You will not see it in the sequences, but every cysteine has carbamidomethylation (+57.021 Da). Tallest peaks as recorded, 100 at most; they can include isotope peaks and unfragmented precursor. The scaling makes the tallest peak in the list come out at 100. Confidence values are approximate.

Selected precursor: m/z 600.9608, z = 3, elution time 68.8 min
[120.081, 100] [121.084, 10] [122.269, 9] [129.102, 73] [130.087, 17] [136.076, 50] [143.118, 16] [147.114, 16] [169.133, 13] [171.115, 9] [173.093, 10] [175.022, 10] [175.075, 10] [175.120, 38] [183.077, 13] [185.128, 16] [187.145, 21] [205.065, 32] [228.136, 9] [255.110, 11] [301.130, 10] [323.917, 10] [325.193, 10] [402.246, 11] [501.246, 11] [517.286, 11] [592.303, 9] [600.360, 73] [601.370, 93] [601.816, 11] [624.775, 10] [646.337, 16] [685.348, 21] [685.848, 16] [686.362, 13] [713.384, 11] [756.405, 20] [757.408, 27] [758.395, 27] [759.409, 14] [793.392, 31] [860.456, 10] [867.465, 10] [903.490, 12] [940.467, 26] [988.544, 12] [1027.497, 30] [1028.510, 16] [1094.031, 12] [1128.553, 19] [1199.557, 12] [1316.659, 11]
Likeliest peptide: M(ox)GNLGLATSFFNDKNR
Confidence in the match: 99%
Theoretical neutral mass: 1799.8625 Da | Intensity explained: 32% | Cleavages seen: 8 of 15 | Measured neutral mass: 1799.861 Da | Order taken from the database: M1-G2, N3-L4, G5-A7, N12-N15
Peak labels: 120.081 [immonium F], 175.120 [y1], 205.065 [b2], 793.392 [y6], 1027.497 [y8], 940.467 [y7], 685.348 [y12^2], 1128.553 [y9], 685.848 [y12^2+i], 646.337 [y5], 255.110 [b3-CH4SO], 121.084 [immonium F+i]

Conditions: Cleavage enzyme: trypsin. The experiment used Q Exactive HF as its mass spectrometer.